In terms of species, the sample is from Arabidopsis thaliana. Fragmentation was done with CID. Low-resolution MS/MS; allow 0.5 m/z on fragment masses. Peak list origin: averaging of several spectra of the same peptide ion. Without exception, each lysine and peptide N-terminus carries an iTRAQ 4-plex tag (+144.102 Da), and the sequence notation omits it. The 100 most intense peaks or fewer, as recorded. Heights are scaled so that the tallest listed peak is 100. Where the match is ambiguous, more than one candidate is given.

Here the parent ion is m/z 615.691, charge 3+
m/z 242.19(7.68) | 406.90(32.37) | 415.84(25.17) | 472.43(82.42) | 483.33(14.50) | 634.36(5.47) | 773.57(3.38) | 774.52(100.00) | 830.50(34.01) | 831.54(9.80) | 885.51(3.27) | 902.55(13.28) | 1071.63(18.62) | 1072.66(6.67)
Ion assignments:
* 774.52 = y6
* 472.43 = b8^2+
* 830.50 = b7
* 406.90 = b7-H2O^2+
* 415.84 = b7^2+
* 1071.63 = b9
* 902.55 = y7
* 831.54 = b7 M+1
* 1072.66 = b9 M+1
* 885.51 = y7-NH3
Hits:
* VSDIATVLQPGDTLK [uncertain]